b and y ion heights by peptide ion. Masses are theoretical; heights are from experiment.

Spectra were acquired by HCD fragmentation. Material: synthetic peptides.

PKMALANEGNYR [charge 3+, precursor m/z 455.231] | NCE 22
175.119 4 y1
226.155 6 b2
255.127 3 y4 2+
271.162 6 b5 2+
306.681 4 b6 2+
319.648 1 y5 2+
338.182 10 y2
363.702 9 b7 2+
376.670 21 y6 2+
412.188 6 y7 2+
428.223 27 b8 2+
428.233 27 b4
452.225 17 y3
456.734 3 b9 2+
468.730 1 y8 2+
509.247 100 y4
513.755 1 b10 2+
541.317 14 b5
612.354 24 b6
633.817 6 y11 2+
638.289 49 y5
726.397 11 b7
752.332 28 y6
823.369 6 y7

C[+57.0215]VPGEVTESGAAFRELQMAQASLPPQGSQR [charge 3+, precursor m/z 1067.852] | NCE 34
175.119 17 y1
260.106 22 b2
303.178 4 y2
385.201 26 y7 2+
543.223 4 b5
575.290 4 y5
672.342 14 y6
769.395 100 y7
852.406 4 b16 2+
882.479 10 y8
969.511 15 y9
1040.548 18 y10
1058.042 7 y19 2+
1093.560 9 y20 2+
1122.071 14 y21 2+
1165.587 35 y22 2+
1168.607 11 y11
1230.108 16 y23 2+
1239.644 7 y12
1280.632 38 y24 2+
1330.167 17 y25 2+
1394.688 6 y26 2+
1471.725 76 y28 2+

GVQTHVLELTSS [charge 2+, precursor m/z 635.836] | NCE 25
106.050 6 y1
157.097 4 b2
193.082 67 y2
294.130 33 y3
407.214 9 y4
432.732 12 b8 2+
489.274 16 b9 2+
523.262 5 b5
536.256 8 y5
539.798 36 b10 2+
583.314 6 b11 2+
622.331 21 b6
735.415 34 b7
864.457 71 b8
977.541 100 b9
1078.589 48 b10

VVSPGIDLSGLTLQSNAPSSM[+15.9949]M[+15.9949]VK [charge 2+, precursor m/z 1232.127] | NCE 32
147.113 4 y1
199.144 15 b2
246.181 4 y2
286.176 10 b3
393.217 11 y3
440.250 8 b5
540.252 9 y4
553.334 11 b6
627.284 11 y5
668.361 6 b7
714.316 5 y6
781.445 9 b8
811.369 100 y7
868.477 7 b9
882.406 25 y8
925.499 5 b10
996.449 14 y9
1038.583 6 b11
1083.481 36 y10
1089.543 24 y21 2+
1133.059 4 y22 2+
1139.631 3 b12
1211.539 22 y11
1324.624 16 y12
1380.773 1 b14
1425.671 21 y13
1538.755 5 y14
1595.777 11 y15
1652.885 1 b17
1682.809 11 y16
1795.893 3 y17
1910.920 4 y18

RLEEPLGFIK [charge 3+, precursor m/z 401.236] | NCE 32
147.113 35 y1
204.136 1 y3 2+
260.197 24 y2
270.192 23 b2
337.715 10 y6 2+
399.235 62 b3
407.265 6 y3
464.287 55 y4
528.278 100 b4
577.371 19 y5
625.330 15 b5
674.424 11 y6
738.414 1 b6

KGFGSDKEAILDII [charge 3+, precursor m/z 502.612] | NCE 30
132.102 56 y1
245.186 7 y2
425.209 3 b8 2+
460.727 13 b9 2+
517.269 31 b10 2+
573.811 13 b11 2+
592.273 4 b6
631.325 100 b12 2+
687.867 11 b13 2+
720.367 3 b7
920.447 8 b9
1033.531 5 b10
1261.642 7 b12

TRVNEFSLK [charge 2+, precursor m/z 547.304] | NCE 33
147.113 100 y1
236.137 1 b4 2+
258.156 7 b2
260.197 36 y2
300.659 8 b5 2+
347.229 22 y3
357.224 3 b3
374.193 4 b6 2+
417.709 15 b7 2+
471.267 11 b4
474.251 1 b8 2+
494.297 15 y4
496.780 3 y8 2+
600.310 70 b5
623.340 2 y5
737.383 5 y6
747.378 32 b6
834.410 79 b7
836.451 9 y7
947.495 32 b8

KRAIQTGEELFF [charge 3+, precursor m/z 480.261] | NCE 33
166.086 100 y1
313.155 18 y2
378.230 3 b7 2+
442.751 21 b8 2+
469.325 7 b4
507.272 59 b9 2+
563.814 15 b10 2+
597.383 16 b5
698.431 6 b6
755.452 5 b7
884.495 12 b8
1013.537 36 b9
1126.621 9 b10

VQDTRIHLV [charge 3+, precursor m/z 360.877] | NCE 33
118.086 42 y1
228.134 26 b2
231.170 100 y2
241.160 10 y4 2+
300.659 7 b5 2+
343.161 13 b3
368.229 21 y3
369.735 40 y6 2+
427.248 16 y7 2+
481.313 31 y4
482.272 27 b8 2+
491.277 26 y8 2+
600.310 53 b5
637.414 10 y5
713.394 25 b6
738.462 54 y6
850.453 11 b7
853.489 41 y7